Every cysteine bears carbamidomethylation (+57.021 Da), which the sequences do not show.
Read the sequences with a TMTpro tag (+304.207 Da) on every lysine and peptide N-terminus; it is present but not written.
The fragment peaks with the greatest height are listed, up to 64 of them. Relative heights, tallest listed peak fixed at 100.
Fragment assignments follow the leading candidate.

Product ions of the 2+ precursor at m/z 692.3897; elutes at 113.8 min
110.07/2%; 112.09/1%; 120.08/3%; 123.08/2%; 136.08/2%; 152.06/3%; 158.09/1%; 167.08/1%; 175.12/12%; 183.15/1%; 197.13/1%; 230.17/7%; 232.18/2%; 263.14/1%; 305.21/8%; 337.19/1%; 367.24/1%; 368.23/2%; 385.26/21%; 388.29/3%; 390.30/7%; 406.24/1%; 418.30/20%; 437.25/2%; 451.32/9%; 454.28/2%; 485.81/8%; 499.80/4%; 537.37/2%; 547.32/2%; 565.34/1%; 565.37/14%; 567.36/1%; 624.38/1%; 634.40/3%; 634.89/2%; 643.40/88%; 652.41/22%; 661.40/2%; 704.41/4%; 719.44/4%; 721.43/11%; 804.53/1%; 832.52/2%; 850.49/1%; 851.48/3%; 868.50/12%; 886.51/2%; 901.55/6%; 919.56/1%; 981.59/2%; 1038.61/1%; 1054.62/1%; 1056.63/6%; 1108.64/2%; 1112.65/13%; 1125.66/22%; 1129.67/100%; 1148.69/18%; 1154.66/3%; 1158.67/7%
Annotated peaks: 175.12 -> y1 +R, 385.26 -> y3 +PL, 418.30 -> b1 +I, 565.37 -> b2 +F, 719.44 -> b4 +PG, 832.52 -> b5 +L, 158.09 -> y1-NH3, 367.24 -> y3-H2O, 368.23 -> y3-NH3, 454.28 -> y4-H3PO4, 567.36 -> y5-H3PO4, 624.38 -> y6-H3PO4, 721.43 -> y7-H3PO4, 868.50 -> y8-H3PO4, 901.55 -> b6-H3PO4, 390.30 -> a1, 537.37 -> a2, 804.53 -> a5, 643.40 -> p-H3PO4^2, 112.09 -> R-NH3 immonium, 120.08 -> F immonium, 305.21 -> whole tag
Best candidate: IFPGLS[Phospho]PLR
Assignment confidence: 99%
Mods: phosphorylation on S6; Formula: C56[13C]7H104N13[15N]2O17P; Error: +0.0 ppm; Intensity explained: 46%; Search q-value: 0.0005; Organism: Mus musculus; Precursor neutral mass: 1382.765 Da; Order not shown by the fragments: P3-G4, P7-L8

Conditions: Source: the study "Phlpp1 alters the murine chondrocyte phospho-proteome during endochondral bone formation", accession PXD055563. The sample under study is from Mus musculus. Sample details: material: chondrocytes; extract: phosphopeptide enriched (Fe-NTA); fraction: 02. The digestion used trypsin. The mass spectrometer was Orbitrap Fusion Lumos.